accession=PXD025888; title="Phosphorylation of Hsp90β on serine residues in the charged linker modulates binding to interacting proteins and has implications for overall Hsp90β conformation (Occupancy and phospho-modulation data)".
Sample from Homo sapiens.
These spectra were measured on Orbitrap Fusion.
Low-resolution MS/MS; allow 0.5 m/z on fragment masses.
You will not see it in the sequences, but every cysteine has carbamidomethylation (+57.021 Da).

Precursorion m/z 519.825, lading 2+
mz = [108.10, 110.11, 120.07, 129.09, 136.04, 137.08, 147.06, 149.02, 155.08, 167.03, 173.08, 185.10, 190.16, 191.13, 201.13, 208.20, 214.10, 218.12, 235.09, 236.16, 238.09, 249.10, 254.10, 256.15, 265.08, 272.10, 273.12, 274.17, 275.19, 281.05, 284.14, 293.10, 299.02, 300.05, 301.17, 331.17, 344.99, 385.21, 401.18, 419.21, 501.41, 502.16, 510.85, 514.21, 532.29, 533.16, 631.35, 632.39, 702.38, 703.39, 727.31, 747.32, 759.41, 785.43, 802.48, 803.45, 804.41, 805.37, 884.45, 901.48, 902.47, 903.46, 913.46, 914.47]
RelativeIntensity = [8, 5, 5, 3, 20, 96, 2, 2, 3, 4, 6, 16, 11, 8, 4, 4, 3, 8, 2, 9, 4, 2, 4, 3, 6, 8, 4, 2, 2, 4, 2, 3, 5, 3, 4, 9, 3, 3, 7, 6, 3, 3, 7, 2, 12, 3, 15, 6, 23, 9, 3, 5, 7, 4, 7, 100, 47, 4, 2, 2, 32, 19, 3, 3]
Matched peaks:
| m/z | ion |
|---|---|
| 136.04 | imm(Y) |
| 185.10 | y1 |
| 208.20 | a2 |
| 218.12 | b2-H2O |
| 236.16 | b2 |
| 238.09 | y2-H2O |
| 256.15 | y2 |
| 401.18 | y3-H2O |
| 419.21 | y3 |
| 532.29 | y4 |
| 533.16 | y4 isotope |
| 631.35 | y5 |
| 632.39 | y5 isotope |
| 702.38 | y6 |
| 703.39 | y6 isotope |
| 785.43 | y7-H2O |
| 803.45 | y7 |
| 804.41 | y7 isotope |
| 884.45 | y8-H2O |
| 902.47 | y8 |
| 903.46 | y8 isotope |
Peptide candidates:
1. K[Label:13C(6)15N(2)]VTAVIYAR[Label:13C(6)15N(4)], 0.99
Modified residues: a heavy SILAC label on K1 and a heavy SILAC label on R9
Calculated monoisotopic mass: 1037.6352 Da
Protein's organism: Homo sapiens
Precursor neutral mass: 1037.635 Da